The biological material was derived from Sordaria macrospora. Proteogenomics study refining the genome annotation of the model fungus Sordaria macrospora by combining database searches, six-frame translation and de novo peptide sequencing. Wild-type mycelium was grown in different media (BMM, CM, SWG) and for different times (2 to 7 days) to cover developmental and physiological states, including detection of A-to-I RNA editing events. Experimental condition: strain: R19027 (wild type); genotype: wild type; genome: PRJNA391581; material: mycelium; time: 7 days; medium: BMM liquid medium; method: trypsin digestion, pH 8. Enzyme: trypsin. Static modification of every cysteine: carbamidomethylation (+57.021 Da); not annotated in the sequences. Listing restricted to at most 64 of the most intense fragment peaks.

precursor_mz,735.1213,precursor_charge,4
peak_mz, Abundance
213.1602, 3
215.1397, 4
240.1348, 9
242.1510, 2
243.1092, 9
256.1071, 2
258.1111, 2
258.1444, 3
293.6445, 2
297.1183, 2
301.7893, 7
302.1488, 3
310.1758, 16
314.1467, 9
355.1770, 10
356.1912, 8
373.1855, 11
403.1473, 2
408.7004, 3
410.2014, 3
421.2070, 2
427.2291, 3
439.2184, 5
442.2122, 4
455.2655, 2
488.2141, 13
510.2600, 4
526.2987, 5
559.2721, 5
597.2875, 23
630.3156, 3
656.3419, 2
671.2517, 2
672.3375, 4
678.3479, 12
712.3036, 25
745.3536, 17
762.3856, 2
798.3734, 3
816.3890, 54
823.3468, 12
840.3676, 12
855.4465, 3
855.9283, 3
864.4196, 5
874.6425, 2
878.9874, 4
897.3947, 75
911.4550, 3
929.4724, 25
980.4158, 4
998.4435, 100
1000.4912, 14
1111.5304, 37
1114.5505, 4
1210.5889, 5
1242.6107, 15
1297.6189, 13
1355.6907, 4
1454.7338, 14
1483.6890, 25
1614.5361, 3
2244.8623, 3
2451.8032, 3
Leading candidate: KEPGFADAIANQLVWSVITGQDSAEYK, high, 99%
Modifications: none; Formula: C132H201N33O43; Protein's organism: Sordaria macrospora; Measured neutral mass: 2936.456 Da; Order not shown by the fragments: K1-E2, P3-A6, Y26-K27
Assigned peaks:
m/z 213.1602: int(LV)
m/z 215.1397: int(IT)
m/z 240.1348: b2-H2O
m/z 242.1510: int(QL)
m/z 243.1092: int(NQ)
m/z 258.1444: b2
m/z 302.1488: int(PGF)
m/z 310.1758: y2
m/z 314.1467: int(ANQ)
m/z 356.1912: int(NQL)
m/z 373.1855: b7++
m/z 403.1473: int(DSAE)
m/z 408.7004: b8++
m/z 421.2070: y3-H2O
m/z 427.2291: int(IANQ)
m/z 439.2184: y3
m/z 488.2141: int(PGFAD)
m/z 510.2600: y4
m/z 597.2875: y5
m/z 630.3156: b6
m/z 678.3479: b13++
m/z 712.3036: y6
m/z 745.3536: b7
m/z 798.3734: b8-H2O
m/z 816.3890: b8
m/z 823.3468: y7-NH3
m/z 840.3676: y7
m/z 855.4465: b16-H2O++
m/z 855.9283: b16-NH3++
m/z 897.3947: y8
m/z 911.4550: b9-H2O
m/z 929.4724: b9
m/z 980.4158: y9-H2O
m/z 998.4435: y9
m/z 1000.4912: b10
m/z 1111.5304: y10
m/z 1114.5505: b11
m/z 1210.5889: y11
m/z 1242.6107: b12
m/z 1297.6189: y12
m/z 1355.6907: b13
m/z 1483.6890: y13